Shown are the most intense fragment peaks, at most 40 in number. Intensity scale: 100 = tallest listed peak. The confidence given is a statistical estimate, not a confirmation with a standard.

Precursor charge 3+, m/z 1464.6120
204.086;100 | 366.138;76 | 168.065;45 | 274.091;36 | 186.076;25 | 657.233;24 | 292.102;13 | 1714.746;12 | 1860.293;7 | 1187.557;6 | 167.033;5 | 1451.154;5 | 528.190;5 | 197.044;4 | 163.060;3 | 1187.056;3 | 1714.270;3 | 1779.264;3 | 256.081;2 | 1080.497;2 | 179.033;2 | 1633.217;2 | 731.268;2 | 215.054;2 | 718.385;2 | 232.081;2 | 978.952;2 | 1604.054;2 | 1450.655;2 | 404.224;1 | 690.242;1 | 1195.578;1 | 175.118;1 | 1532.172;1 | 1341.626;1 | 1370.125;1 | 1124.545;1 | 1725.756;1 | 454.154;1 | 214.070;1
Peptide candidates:
1) ITPNNNGTYAC[Carbamidomethyl]FVSNLATGR carrying about 2222 Da of N-glycan of unsettled composition	high
Neutral mass: 4390.814 Da
Peaks accounted for:
204.09: HexNAc
366.14: HexHexNAc
168.07: HexNAc-2H2O
274.09: NeuAc-H2O
186.08: HexNAc-H2O
657.23: HexHexNAcNeuAc
292.10: NeuAc
1187.56: Y1^2+i
1451.15: Y4^2+i
528.19: Hex2HexNAc
1187.06: Y1^2
718.39: y(7)
1450.66: Y4^2
404.22: y(4)
1195.58: y(11)
175.12: y(1)
1341.63: y(12)-17
1124.55: y(10)

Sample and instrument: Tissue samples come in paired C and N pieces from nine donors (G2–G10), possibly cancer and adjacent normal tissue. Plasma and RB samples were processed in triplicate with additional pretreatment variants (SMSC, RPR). Digestion of the proteins employed trypsin. The method of fragmentation was HCD.